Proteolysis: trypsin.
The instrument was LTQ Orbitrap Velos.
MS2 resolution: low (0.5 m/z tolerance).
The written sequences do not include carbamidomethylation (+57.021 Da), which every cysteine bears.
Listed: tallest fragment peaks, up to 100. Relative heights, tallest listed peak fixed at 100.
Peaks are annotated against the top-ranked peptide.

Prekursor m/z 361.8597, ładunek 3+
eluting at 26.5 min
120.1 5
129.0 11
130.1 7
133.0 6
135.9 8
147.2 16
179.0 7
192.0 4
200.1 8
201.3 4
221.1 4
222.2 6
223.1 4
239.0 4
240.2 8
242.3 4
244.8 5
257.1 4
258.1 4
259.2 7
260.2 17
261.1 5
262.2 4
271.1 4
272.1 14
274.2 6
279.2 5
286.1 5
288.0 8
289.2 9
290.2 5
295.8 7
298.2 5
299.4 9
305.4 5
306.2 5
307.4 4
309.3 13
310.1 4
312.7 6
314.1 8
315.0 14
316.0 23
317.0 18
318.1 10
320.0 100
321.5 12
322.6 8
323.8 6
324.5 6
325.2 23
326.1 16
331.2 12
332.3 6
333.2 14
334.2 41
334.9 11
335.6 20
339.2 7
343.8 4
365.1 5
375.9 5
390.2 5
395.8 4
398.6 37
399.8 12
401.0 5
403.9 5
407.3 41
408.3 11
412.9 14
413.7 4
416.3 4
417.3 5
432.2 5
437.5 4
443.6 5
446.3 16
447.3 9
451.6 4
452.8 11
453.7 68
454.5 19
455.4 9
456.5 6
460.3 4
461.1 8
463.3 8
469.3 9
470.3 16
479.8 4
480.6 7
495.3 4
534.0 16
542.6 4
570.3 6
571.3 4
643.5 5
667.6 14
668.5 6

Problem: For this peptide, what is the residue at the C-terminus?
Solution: Lysine (K).

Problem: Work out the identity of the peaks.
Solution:
| m/z | ion |
|---|---|
| 147.2 | y1 +K |
| 260.2 | y2 +L |
| 407.3 | y3 +F |
| 570.3 | y4 +Y |
| 667.6 | y5 +P |
| 334.2 | y5^2 |
| 398.6 | y6^2 +K |
| 289.2 | b2 +CQ |
| 412.9 | b6^2 |
| 469.3 | b7^2 +L |
| 272.1 | b2-NH3 |
| 120.1 | F immonium |
| 408.3 | y3 M+1 |
| 668.5 | y5 M+1 |

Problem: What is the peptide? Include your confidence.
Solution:
  CQKPYFLK [98%]

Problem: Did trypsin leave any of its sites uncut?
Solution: Count: 0.

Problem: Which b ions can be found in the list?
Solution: b2, b6 and b7.